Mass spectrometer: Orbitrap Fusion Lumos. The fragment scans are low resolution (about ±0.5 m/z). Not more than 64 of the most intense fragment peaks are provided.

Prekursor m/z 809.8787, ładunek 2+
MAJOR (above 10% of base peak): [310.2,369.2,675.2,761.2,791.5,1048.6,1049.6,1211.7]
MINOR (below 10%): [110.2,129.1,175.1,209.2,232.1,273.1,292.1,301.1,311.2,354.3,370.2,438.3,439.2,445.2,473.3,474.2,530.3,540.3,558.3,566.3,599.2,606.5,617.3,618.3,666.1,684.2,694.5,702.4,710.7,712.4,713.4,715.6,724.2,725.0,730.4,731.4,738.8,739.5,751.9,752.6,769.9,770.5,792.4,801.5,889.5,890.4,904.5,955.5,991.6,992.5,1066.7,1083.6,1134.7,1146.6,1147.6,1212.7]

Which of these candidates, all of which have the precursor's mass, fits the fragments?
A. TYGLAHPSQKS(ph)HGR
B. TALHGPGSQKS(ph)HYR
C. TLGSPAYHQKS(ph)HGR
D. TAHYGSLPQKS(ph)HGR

The answer is D.

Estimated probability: 0.99
Peak annotations:
mz,ion
110.2,immonium H
175.1,y1
232.1,y2
292.1,b3-18
310.2,b3
369.2,y3
370.2,y3 M+1
438.3,y4-98
439.2,y4-98 M+1
473.3,b4
474.2,b4 M+1
530.3,b5
566.3,y5-98
599.2,b6-18
606.5,y11-98^2+
617.3,b6
618.3,b6 M+1
675.2,y12-98^2+
694.5,y6-98
702.4,a7
712.4,b7-18
713.4,b7-18 M+1
730.4,b7
731.4,b7 M+1
761.2,precursor-98^2+
791.5,y7-98
792.4,y6
889.5,y7
890.4,y7 M+1
904.5,y8-98
955.5,b9
991.6,y9-98
992.5,y9-98 M+1
1048.6,y10-98
1049.6,y10-98 M+1
1083.6,b10
1146.6,y10
1147.6,y10 M+1
1211.7,y11-98
1212.7,y11-98 M+1